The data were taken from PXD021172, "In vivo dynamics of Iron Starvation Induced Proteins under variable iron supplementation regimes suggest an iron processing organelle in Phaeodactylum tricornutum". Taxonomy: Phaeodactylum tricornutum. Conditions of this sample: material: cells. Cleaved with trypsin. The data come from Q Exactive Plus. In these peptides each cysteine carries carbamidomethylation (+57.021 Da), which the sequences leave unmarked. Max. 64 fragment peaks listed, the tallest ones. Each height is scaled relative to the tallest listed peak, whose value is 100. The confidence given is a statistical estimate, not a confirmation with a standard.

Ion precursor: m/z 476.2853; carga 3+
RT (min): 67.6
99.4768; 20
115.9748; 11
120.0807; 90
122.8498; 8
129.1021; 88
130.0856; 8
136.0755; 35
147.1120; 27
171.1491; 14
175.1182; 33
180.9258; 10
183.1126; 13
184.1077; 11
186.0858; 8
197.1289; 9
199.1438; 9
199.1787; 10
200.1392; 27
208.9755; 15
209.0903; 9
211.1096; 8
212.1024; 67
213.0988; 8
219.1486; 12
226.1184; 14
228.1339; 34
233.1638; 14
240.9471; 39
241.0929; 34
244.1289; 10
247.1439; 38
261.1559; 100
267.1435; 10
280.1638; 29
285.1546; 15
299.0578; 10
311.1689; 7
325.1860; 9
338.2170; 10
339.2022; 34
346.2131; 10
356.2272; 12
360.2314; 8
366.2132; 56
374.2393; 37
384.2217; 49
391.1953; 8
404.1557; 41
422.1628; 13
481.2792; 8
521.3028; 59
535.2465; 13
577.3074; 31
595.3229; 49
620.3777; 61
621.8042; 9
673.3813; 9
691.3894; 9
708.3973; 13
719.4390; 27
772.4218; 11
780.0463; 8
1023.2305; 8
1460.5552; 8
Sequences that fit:
#1 QVGVPNIVVFLNK: almost certain, 99%
Mods: none | Formula: C67H111N17O17 | Mass error: -0.2 ppm | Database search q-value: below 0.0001 | Source protein: Elongation factor Tu, chloroplastic (tufA, A0T0K6) | Protein positions: 125-137 | Precursor neutral mass: 1425.834 Da
Interpreted peaks:
| m/z | ion |
|---|---|
| 261.1559 | y2+ |
| 120.0807 | imm(F) |
| 129.1021 | y1-H2O+ |
| 212.1024 | internal PN |
| 620.3777 | y5+ |
| 521.3028 | y4+ |
| 366.2132 | b4-H2O+ |
| 384.2217 | b4+ |
| 595.3229 | b6+ |
| 247.1439 | internal VF |
| 374.2393 | y3+ |
| 228.1339 | b2+ |
| 577.3074 | b6-H2O+ |
| 719.4390 | y6+ |
| 147.1120 | y1+ |
| 200.1392 | a2+ |
| 285.1546 | b3+ |
| 171.1491 | internal VV-CO |
| 708.3973 | b7+ |
| 219.1486 | internal VF-CO |
| 356.2272 | y3-H2O+ |
| 184.1077 | internal PN-CO |
| 346.2131 | internal VVF |
| 244.1289 | y2-NH3+ |
| 267.1435 | b3-H2O+ |
| 691.3894 | b7-NH3+ |
| 325.1860 | internal PNI |
| 197.1289 | internal VP |
| 199.1438 | internal VV |
| 360.2314 | y6++ |
| 211.1096 | b2-NH3+ |
| 481.2792 | b5+ |
| 130.0856 | y1-NH3+ |
| 311.1689 | internal VPN |